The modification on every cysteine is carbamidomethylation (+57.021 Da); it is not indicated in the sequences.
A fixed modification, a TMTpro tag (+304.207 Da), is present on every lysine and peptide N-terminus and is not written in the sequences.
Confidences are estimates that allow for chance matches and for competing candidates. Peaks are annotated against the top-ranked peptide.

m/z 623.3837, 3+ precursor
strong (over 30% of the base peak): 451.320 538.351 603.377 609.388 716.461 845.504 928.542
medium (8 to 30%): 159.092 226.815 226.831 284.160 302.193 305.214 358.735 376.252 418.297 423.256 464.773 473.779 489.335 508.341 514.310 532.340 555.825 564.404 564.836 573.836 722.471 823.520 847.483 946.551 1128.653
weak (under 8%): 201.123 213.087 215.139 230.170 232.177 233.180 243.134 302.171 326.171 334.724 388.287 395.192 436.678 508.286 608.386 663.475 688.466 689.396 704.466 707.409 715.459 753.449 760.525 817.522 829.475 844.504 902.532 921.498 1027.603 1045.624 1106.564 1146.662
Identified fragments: 451.320 [y1 +K], 538.351 [y2 +S], 609.388 [y3 +A], 722.471 [y4 +I], 823.520 [y5 +T], 418.297 [b1 +I], 532.340 [b2 +N], 603.377 [b3 +A], 716.461 [b4 +L], 845.504 [b5 +E], 946.551 [b6 +T], 1045.624 [b7 +V], 1146.662 [b8 +T], 704.466 [y4-H2O], 928.542 [b6-H2O], 1027.603 [b7-H2O], 1128.653 [b8-H2O], 688.466 [a4], 201.123 [internal-TV], 215.139 [internal-TI], 243.134 [internal-LE], 284.160 [internal-TVT-H2O], 302.171 [internal-TVT], 305.214 [cleaved tag]
Leading candidate: INALETVTIASK [0.99]
Modified residues: only the fixed ones; Calculated mass: 1867.1276 Da; Precursor mass error: +0.9 ppm; Matched intensity: 65%; Bond coverage: 11 of 11; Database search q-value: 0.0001; Observed mass: 1867.129 Da; Order not fixed by the main ion series: none

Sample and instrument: The digestion used trypsin. Measured on Orbitrap Fusion Lumos.